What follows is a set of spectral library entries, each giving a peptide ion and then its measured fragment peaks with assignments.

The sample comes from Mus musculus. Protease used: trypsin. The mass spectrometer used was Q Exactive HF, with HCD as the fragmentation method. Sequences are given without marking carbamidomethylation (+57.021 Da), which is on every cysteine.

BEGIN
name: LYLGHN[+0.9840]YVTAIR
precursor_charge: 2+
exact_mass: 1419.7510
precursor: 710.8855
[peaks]
MZ 1171.599 INT 55
MZ 1144.611 INT 241 "y10"
MZ 1031.528 INT 461 "y9"
MZ 974.506 INT 175 "y8"
MZ 970.478 INT 39
MZ 877.406 INT 48
MZ 837.447 INT 999 "y7"
MZ 820.422 INT 80 "y7-NH3"
MZ 819.438 INT 73 "y7-H2O"
MZ 791.443 INT 112
MZ 737.382 INT 51
MZ 722.420 INT 656 "y6"
MZ 716.803 INT 106
MZ 701.879 INT 98 "prec-H2O 2+"
MZ 699.346 INT 104 "b6"
MZ 654.343 INT 202 "y11 2+"
MZ 612.302 INT 196
MZ 602.329 INT 49
MZ 586.263 INT 56
MZ 584.320 INT 142 "b5"
MZ 572.810 INT 336 "y10 2+"
MZ 563.806 INT 52 "y10-H2O 2+"
MZ 559.354 INT 111 "y5"
MZ 556.324 INT 131 "a5"
MZ 530.298 INT 94
MZ 516.268 INT 301 "y9 2+"
MZ 502.303 INT 77
MZ 498.749 INT 103
MZ 487.756 INT 361 "y8 2+"
MZ 478.753 INT 70 "y8-H2O 2+"
MZ 460.288 INT 102 "y4"
MZ 431.229 INT 135
MZ 423.199 INT 43 "b7-NH3 2+"
MZ 403.235 INT 56
MZ 367.235 INT 155
MZ 359.240 INT 56 "y3"
MZ 345.145 INT 55
MZ 339.240 INT 197
MZ 310.116 INT 74 "int(GHN[+0.9840])"
MZ 308.172 INT 93 "int(LGH)"
MZ 305.062 INT 217
MZ 288.204 INT 37 "y2"
MZ 277.155 INT 389 "b2"
MZ 271.177 INT 38 "y2-NH3"
MZ 268.165 INT 136
MZ 254.150 INT 66
MZ 253.093 INT 78 "int(HN[+0.9840])"
MZ 249.160 INT 540 "a2"
MZ 243.134 INT 52
MZ 232.141 INT 277
MZ 215.139 INT 66
MZ 213.098 INT 52
MZ 210.025 INT 43
MZ 197.129 INT 55
MZ 195.088 INT 180 "int(GH)"
MZ 185.165 INT 56
MZ 178.134 INT 69
MZ 178.053 INT 70
MZ 175.119 INT 254 "y1"
MZ 169.134 INT 51
MZ 167.093 INT 56 "int(GH-CO)"
MZ 158.093 INT 46 "y1-NH3"
MZ 156.077 INT 66
MZ 147.113 INT 77
END
Confidence: 99%

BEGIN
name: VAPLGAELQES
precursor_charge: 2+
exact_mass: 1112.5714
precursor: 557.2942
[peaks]
MZ 930.513 INT 175
MZ 886.443 INT 488
MZ 838.430 INT 70
MZ 773.359 INT 753
MZ 751.435 INT 74 "b8"
MZ 719.921 INT 83
MZ 709.390 INT 213
MZ 652.366 INT 75
MZ 638.350 INT 215 "b7"
MZ 610.296 INT 459
MZ 598.358 INT 143
MZ 581.331 INT 420 "int(PLGAEL)"
MZ 563.318 INT 73
MZ 553.337 INT 140
MZ 539.283 INT 78
MZ 535.791 INT 198
MZ 521.276 INT 73
MZ 514.263 INT 130
MZ 509.309 INT 191 "b6"
MZ 481.314 INT 99 "a6"
MZ 468.246 INT 558 "int(PLGAE)"
MZ 450.236 INT 85
MZ 447.232 INT 140
MZ 440.252 INT 96
MZ 438.271 INT 113 "b5"
MZ 422.241 INT 71
MZ 410.239 INT 77
MZ 399.081 INT 64
MZ 371.193 INT 229 "int(ELQ)"
MZ 363.152 INT 98 "y3"
MZ 353.183 INT 189 "int(ELQ-H2O)"
MZ 345.141 INT 229 "y3-H2O"
MZ 339.203 INT 330 "int(APLG)"
MZ 328.114 INT 204
MZ 317.219 INT 91
MZ 311.208 INT 86
MZ 305.065 INT 204
MZ 291.170 INT 140
MZ 268.166 INT 370 "b3"
MZ 263.176 INT 178
MZ 258.109 INT 329 "int(GAE)"
MZ 249.160 INT 103
MZ 243.134 INT 63
MZ 242.150 INT 243 "int(LGA)"
MZ 241.082 INT 282
MZ 240.098 INT 87 "int(GAE-H2O)"
MZ 235.093 INT 135 "y2"
MZ 227.176 INT 519
MZ 225.124 INT 107
MZ 217.082 INT 999 "y2-H2O"
MZ 215.139 INT 69
MZ 211.145 INT 188
MZ 199.181 INT 537
MZ 199.072 INT 150
MZ 197.129 INT 68
MZ 186.124 INT 67
MZ 185.092 INT 338
MZ 183.150 INT 281
MZ 175.120 INT 170
MZ 171.113 INT 202 "b2"
MZ 162.128 INT 609
MZ 147.113 INT 144
MZ 147.077 INT 144
MZ 143.118 INT 229 "a2"
END
Confidence: 99%